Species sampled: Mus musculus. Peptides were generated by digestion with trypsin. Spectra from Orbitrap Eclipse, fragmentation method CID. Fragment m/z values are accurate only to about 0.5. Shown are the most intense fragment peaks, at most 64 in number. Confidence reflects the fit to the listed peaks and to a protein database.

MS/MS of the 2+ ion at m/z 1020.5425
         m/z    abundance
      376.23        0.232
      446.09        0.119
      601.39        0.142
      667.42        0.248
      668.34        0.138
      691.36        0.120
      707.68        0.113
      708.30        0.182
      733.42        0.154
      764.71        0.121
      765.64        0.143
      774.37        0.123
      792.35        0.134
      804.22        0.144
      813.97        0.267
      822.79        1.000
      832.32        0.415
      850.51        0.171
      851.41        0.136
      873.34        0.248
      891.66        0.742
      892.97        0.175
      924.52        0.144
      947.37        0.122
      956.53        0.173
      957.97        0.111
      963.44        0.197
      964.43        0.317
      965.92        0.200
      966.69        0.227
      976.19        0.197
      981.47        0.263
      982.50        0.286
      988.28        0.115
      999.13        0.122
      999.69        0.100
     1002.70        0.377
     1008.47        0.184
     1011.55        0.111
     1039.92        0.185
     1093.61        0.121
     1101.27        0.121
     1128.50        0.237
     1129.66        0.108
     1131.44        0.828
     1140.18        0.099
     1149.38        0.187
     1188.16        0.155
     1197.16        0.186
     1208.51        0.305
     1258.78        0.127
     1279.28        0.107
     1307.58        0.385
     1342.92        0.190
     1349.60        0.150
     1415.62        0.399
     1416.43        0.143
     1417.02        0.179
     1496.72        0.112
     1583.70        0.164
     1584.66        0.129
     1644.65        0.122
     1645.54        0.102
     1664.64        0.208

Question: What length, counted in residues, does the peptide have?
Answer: Residues: 14.

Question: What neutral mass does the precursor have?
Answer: 2039.070 Da, from (m/z − 1.00728) × 2.

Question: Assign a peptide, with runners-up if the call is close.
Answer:
1. (+229.16)-NISFTVW(+15.99)DVGGQDK(+229.16)	good

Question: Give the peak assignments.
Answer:
y1: 376.23
b4: 691.36
y5: 733.42
b5-H2O: 774.37
b5: 792.35
y6: 832.32
b6-H2O: 873.34
b6: 891.66
y7: 947.37
precursor-H2O^2: 1011.55
b7: 1093.61
y8: 1149.38
b8: 1208.51
b9: 1307.58
y10: 1349.60
y11: 1496.72
y12: 1583.70
y12 iso1: 1584.66
b13: 1664.64

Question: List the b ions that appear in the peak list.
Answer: b4, b5, b6, b7, b8, b9 and b13.